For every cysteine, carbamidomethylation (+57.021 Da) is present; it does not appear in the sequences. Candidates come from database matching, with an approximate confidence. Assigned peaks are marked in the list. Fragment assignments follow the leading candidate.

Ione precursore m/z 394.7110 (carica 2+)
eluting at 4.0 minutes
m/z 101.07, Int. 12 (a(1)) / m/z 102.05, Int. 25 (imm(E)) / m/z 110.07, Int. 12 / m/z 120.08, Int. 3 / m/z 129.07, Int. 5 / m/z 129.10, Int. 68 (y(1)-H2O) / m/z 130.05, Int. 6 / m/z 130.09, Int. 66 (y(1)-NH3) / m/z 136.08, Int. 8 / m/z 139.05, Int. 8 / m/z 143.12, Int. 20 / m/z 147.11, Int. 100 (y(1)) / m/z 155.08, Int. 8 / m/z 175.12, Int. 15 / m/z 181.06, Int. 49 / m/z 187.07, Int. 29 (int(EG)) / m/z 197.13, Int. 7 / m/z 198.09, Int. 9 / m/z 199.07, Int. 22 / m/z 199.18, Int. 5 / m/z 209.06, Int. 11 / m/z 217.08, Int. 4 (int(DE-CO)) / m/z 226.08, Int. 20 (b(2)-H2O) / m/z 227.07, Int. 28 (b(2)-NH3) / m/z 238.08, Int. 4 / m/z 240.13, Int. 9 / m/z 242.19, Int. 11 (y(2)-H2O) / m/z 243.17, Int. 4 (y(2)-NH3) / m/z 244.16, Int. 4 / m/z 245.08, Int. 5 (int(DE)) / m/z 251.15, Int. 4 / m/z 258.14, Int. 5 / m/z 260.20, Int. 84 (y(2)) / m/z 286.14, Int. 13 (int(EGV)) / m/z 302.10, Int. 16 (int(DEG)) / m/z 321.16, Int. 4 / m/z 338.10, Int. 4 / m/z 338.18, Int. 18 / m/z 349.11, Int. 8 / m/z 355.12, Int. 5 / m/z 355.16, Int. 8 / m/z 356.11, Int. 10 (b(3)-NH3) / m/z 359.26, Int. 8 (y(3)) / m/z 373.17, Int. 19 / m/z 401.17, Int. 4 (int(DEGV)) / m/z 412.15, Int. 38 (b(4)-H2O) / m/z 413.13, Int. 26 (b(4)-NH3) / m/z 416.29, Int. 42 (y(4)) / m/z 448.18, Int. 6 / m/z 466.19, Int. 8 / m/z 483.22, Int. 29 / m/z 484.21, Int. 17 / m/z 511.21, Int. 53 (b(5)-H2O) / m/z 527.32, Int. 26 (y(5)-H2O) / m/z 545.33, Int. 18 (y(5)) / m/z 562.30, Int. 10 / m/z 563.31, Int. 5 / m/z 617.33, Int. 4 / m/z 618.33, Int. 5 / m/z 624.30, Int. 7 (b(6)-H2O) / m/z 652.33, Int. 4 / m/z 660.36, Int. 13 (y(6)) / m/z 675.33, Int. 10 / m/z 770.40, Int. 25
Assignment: QDEGVLK [99%]
Modifications: none | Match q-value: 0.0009 | Stretches of unproven order: none

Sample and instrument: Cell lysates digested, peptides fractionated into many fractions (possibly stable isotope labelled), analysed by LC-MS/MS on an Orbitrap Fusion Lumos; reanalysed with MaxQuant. Protein digestion was performed with trypsin. Note that the instrument was Orbitrap Fusion Lumos.